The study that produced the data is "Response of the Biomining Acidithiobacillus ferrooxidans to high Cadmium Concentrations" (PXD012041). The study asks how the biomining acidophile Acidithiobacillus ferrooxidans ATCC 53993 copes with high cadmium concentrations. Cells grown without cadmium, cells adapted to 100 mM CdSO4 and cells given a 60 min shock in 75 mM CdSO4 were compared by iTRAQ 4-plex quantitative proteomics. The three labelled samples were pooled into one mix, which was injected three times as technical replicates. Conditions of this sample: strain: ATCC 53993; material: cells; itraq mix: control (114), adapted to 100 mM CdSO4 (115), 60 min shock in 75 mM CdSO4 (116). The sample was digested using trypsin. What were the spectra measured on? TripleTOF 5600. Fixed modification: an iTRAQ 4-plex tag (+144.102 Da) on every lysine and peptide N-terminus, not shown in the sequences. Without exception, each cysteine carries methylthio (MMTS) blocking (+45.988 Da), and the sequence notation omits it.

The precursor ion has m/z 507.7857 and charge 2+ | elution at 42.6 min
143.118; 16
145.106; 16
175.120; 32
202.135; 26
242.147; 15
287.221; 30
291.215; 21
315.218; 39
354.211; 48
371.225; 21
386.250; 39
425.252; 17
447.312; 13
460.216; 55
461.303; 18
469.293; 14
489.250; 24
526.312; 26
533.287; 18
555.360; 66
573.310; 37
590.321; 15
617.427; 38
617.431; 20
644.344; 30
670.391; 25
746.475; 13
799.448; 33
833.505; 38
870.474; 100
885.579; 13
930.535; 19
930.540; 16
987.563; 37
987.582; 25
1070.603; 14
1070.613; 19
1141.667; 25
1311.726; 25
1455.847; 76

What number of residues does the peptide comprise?
The peptide is 8 residues long.

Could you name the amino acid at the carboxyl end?
It is arginine (R).

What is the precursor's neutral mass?
Mass (neutral) 1013.557 Da, computed as (m/z − 1.00728) × 2.

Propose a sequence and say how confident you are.
AEDLAPVR
Match confidence: high, 99%
Other contenders: none

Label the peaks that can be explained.
mz,ion
175.120,y1
354.211,y3-NH3
425.252,y4-NH3
460.216,b3
555.360,y5
573.310,b4
644.344,b5
670.391,y6

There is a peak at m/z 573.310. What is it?
m/z 573.310 is identified as b4, representing the first 4 residues (AEDL), charge 1+.

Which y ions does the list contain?
y1, y5 and y6.

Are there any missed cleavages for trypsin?
It has none.